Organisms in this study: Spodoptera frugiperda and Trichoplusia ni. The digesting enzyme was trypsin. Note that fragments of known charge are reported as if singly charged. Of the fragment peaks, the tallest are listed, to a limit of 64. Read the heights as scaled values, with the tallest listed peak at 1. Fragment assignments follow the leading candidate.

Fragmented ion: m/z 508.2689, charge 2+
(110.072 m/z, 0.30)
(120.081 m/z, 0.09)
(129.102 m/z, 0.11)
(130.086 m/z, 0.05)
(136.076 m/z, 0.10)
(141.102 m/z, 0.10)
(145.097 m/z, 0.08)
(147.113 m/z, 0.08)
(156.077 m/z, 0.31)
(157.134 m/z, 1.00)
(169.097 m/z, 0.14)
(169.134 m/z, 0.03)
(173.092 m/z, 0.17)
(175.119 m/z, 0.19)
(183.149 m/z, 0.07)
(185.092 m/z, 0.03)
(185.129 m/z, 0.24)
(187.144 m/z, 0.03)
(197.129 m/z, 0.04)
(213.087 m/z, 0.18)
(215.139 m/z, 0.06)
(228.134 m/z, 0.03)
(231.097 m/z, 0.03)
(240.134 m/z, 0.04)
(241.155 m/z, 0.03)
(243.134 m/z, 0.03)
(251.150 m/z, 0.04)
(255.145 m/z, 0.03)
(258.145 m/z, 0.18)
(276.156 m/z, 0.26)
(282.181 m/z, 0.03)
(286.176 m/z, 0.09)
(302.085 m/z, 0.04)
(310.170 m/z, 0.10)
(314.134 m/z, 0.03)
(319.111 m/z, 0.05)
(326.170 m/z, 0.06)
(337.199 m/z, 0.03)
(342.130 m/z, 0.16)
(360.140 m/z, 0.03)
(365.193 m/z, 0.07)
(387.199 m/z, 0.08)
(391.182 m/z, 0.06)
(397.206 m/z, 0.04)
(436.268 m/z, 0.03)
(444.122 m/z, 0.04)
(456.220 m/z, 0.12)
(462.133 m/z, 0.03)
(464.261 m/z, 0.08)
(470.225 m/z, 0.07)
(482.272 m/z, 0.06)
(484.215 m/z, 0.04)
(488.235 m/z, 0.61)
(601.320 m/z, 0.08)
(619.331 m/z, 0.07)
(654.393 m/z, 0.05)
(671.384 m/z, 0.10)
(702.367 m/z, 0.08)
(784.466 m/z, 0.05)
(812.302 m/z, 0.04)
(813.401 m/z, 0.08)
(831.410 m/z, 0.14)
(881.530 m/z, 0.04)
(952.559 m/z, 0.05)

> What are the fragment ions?
y1 (147.113) | y2 (276.156) | y3 (391.182) | y4 (488.235) | y5 (601.320) | y6 (702.367) | y7 (831.410) | b2 (185.129) | y1-H2O (129.102) | y1-NH3 (130.086) | y2-H2O (258.145) | y4-H2O (470.225) | y7-H2O (813.401) | b4-H2O (397.206) | a2 (157.134) | a3 (286.176) | int. PD-CO (185.092) | int. TL-CO (187.144) | int. TL-H2O (197.129) | int. PD (213.087) | int. TL (215.139) | int. ET (231.097) | int. IE (243.134) | int. LPD (326.170) | int. PDE (342.130)

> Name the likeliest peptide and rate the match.
AIETLPDEK
Confidence: almost certain
Alternative assignments: none

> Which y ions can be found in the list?
y1, y2, y3, y4, y5, y6 and y7.